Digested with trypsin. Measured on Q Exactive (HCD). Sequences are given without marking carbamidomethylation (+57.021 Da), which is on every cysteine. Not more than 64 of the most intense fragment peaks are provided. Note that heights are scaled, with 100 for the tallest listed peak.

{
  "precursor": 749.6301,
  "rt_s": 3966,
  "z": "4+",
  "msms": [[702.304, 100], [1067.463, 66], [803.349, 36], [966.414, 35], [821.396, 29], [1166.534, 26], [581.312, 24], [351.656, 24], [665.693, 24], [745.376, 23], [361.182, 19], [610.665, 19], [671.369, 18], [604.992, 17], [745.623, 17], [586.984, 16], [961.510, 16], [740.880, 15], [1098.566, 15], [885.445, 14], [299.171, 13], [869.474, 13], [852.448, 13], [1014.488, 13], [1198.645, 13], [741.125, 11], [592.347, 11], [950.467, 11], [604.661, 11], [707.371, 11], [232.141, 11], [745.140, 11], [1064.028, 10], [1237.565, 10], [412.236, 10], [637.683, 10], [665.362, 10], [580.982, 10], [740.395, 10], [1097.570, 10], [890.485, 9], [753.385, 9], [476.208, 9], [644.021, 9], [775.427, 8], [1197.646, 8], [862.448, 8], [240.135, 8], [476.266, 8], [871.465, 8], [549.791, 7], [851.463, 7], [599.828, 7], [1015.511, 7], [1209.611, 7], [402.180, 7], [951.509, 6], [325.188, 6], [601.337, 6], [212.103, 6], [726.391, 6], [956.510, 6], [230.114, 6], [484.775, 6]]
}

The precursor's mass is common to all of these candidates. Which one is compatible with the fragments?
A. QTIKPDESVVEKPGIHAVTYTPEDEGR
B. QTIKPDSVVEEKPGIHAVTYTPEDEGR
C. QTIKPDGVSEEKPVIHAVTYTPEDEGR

QTIKPDSVVEEKPGIHAVTYTPEDEGR (B).

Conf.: very strong, 99%
Ions assigned:
- b2-H2O, 212.103
- b2, 230.114
- y2, 232.141
- b3-H2O, 325.188
- y6++, 351.656
- y3, 361.182
- y7++, 402.180
- y4, 476.208
- b9-NH3++, 476.266
- b9++, 484.775
- b16+++, 586.984
- b17+++, 610.665
- b6-H2O, 665.362
- y6, 702.304
- b13++, 726.391
- precursor-NH3++++, 745.376
- precursor-NH3++++ M+1, 745.623
- b7-NH3, 753.385
- y7, 803.349
- y15++, 821.396
- b8-H2O, 851.463
- b8-NH3, 852.448
- b8, 869.474
- b16-NH3++, 871.465
- y16++, 885.445
- b9-NH3, 951.509
- b18-NH3++, 956.510
- y8, 966.414
- y18++, 1014.488
- y19++, 1064.028
- y9, 1067.463
- y10, 1166.534
- b11-NH3, 1209.611
- y11, 1237.565